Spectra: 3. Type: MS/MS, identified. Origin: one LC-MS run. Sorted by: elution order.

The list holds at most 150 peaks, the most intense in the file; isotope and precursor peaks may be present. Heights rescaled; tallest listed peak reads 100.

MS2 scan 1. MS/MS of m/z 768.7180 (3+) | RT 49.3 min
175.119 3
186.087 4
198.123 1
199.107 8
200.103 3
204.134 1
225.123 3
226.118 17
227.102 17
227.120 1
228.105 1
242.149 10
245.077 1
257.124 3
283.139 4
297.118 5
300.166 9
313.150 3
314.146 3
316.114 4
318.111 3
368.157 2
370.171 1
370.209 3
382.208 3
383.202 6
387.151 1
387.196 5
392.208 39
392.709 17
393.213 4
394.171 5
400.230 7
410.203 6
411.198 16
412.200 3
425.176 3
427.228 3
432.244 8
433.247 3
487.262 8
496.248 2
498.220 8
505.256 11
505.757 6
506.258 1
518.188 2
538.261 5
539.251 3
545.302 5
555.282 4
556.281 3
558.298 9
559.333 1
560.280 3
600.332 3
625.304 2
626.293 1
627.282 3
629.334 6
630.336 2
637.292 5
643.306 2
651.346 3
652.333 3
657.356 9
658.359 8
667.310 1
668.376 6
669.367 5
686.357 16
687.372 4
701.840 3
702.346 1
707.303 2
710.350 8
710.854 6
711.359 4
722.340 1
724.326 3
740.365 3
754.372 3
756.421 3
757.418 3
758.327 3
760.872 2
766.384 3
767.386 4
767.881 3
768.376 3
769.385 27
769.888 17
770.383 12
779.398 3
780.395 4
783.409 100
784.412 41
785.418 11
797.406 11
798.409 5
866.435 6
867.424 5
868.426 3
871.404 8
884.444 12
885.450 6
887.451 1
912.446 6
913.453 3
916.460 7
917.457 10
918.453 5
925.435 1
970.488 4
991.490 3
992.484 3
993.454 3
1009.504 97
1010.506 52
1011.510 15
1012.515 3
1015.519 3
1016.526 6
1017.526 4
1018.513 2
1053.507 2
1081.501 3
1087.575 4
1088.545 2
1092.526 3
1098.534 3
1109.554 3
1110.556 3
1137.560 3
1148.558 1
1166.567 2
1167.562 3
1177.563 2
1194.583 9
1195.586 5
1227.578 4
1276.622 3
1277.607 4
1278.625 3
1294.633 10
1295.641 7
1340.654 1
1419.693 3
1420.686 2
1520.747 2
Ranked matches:
1. LQQGAGLESPQGQPEPGAASPQR selected as M+1: probable, 90%
Mods: none
Calculated mass: 2302.1302 Da
Protein match: Coiled-coil domain-containing protein 86 (CCDC86, Q9H6F5)
Residues: 72-94
Protein's organism: Homo sapiens
Measured neutral mass: 2303.132 Da (M+1 peak)
Ion assignments: y8+ 783.409, y10+ 1009.504, y10+ iso1 1010.506, y8+ iso1 784.412, y8++ 392.208, internal PQ 226.118, y8++ iso1 392.709, internal PE 227.102, y7+ 686.357, internal PQGQ 411.198, y10+ iso2 1011.510, b9+ 884.444, y10++ 505.256, y8+ iso2 785.418, b8+ 797.406, b2+ 242.149, b13+ 1294.633, y5+ 558.298, y12+ 1194.583, y14++ 710.350, y4+ 487.262, internal PE-CO 199.107, y3+ 400.230, b13+ iso1 1295.641, y14++ iso1 710.854, b7+ 668.376, b9-H2O+ 866.435, y9+ 912.446, y3-NH3+ 383.202, b4-NH3+ 410.203, b9+ iso1 885.450, y10++ iso1 505.757, y6+ 629.334, y12+ iso1 1195.586, b8+ iso1 798.409, b6-NH3+ 538.261, internal PQGQPE 637.292, b9-NH3+ 867.424, b13-NH3+ 1277.607, b8-H2O+ iso1 780.395, internal PQG 283.139, y8++ iso2 393.213, b6+ 555.282, internal QG 186.087, y14++ iso2 711.359, y8-NH3+ iso1 767.386, b3+ 370.209, internal PQGQ iso1 412.200, y11+ 1137.560, b6+ iso1 556.281, y9+ iso1 913.453, y8-NH3+ 766.384, internal GAA 200.103, b4+ 427.228, b7-NH3+ 651.346, y14+ 1419.693, b11-NH3+ 1092.526, b8-H2O+ 779.398, b2-NH3+ 225.123, b9-NH3+ iso1 868.426, b11+ iso1 1110.556, internal SPQ 313.150, y1+ 175.119, y11-H2O++ 560.280, b12+ iso1 1167.562, b13-H2O+ 1276.622, internal QQ 257.124, internal QQG 314.146, b11+ 1109.554, y14-NH3++ 701.840, y10-NH3+ 992.484, y10+ iso3 1012.515, y10-H2O+ 991.490, y10-H2O++ 496.248, y6+ iso1 630.336, y12-NH3+ 1177.563, b12+ 1166.567, y14+ iso1 1420.686, internal PQ iso1 227.120, y14-NH3++ iso1 702.346, internal SPQG 370.171, internal PE iso1 228.105, b12-H2O+ 1148.558, y10++ iso2 506.258, internal PQ-CO 198.123

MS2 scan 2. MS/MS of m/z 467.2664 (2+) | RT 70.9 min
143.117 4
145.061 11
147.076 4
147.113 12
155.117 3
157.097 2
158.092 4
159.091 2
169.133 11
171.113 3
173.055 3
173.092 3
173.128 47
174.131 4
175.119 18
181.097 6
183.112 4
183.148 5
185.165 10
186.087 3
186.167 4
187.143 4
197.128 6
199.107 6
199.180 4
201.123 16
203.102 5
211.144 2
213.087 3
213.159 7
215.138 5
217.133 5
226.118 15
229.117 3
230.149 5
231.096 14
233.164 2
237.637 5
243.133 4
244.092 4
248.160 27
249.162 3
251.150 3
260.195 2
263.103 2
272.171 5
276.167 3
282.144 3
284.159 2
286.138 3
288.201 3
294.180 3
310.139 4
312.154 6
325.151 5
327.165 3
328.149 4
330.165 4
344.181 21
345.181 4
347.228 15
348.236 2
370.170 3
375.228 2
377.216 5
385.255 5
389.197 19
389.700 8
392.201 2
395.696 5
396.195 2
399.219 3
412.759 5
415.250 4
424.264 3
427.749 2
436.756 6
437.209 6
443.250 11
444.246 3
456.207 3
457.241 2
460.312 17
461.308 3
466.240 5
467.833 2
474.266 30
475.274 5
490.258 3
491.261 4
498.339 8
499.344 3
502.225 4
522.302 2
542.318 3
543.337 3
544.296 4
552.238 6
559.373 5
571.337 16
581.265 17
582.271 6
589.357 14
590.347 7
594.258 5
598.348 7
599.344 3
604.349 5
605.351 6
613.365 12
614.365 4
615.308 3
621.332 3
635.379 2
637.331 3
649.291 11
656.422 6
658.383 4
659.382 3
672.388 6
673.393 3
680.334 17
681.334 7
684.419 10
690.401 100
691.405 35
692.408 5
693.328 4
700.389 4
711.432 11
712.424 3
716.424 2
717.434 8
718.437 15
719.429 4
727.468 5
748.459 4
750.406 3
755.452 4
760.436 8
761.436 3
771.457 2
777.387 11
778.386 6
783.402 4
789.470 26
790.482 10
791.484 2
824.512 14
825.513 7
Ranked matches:
1. [Carbamyl]-TVTELVTK: confident, 99%
Mods: carbamylation on the N-terminus
Calculated mass: 932.5179 Da
Protein match: pre-rRNA 2'-O-ribose RNA methyltransferase FTSJ3 (FTSJ3, Q8IY81)
Residues: 226-233
Protein's organism: Homo sapiens
Measured neutral mass: 932.518 Da
Ion assignments: y6+ 690.401, y6+ iso1 691.405, y2+ 248.160, y7+ 789.470, internal TEL 344.181, y4+ 460.312, y3+ 347.228, b2-H2O+ 226.118, y5+ 589.357, y1+ 147.113, b1+ 145.061, internal VTEL 443.250, y6-H2O+ 672.388, internal VTE-H2O 312.154, y6+ iso2 692.408, y2-H2O+ 230.149, internal TEL iso1 345.181, internal VTE 330.165, y6-H2O+ iso1 673.393, y2+ iso1 249.162, b3-H2O+ 327.165, b4-H2O+ 456.207, y7-H2O+ 771.457

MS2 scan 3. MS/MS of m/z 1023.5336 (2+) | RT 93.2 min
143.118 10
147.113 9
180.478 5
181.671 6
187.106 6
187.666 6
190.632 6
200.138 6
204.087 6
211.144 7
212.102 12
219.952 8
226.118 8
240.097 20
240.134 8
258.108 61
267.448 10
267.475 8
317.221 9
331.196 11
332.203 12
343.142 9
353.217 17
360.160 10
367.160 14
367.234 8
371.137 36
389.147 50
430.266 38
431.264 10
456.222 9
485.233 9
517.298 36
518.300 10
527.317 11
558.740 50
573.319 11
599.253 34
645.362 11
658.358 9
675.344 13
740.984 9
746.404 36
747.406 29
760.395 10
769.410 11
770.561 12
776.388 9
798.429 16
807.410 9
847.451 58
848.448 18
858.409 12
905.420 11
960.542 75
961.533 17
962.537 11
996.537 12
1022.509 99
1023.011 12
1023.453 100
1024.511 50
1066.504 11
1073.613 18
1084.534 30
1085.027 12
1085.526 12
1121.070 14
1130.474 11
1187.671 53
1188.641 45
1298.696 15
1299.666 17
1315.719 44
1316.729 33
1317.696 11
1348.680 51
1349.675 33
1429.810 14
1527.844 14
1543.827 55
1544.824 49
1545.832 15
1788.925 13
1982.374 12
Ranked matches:
1. EQMIDLQNLLTTQSPSVK selected as M+1: probable, 90%
Mods: none
Calculated mass: 2044.0511 Da
Protein match: U3 small nucleolar RNA-associated protein 14 homolog A (UTP14A, Q9BVJ6)
Residues: 556-573
Protein's organism: Homo sapiens
Measured neutral mass: 2045.053 Da (M+1 peak)
Ion assignments: y9+ 960.542, b2+ 258.108, y8+ 847.451, y14+ 1543.827, y11+ 1187.671, b3+ 389.147, y14+ iso1 1544.824, y12+ 1315.719, y4+ 430.266, b3-H2O+ 371.137, y5+ 517.298, y7+ 746.404, b5-H2O+ 599.253, y12+ iso1 1316.729, y7+ iso1 747.406, b2-H2O+ 240.097, y10+ 1073.613, y8+ iso1 848.448, b11+ 1299.666, y12-NH3+ 1298.696, y14+ iso2 1545.832, b7+ 858.409, y6+ 645.362, internal MID 360.160, y5+ iso1 518.300, y12++ 658.358, y1+ 147.113, internal SV 187.106

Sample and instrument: The sample comes from Homo sapiens. The sample: strain: NB4; material: cells; medium: RPMI-1640; method: label-free nanoLC-MS/MS, Q Exactive, Top10 HCD. The digestion used trypsin. Fragmentation was done with HCD.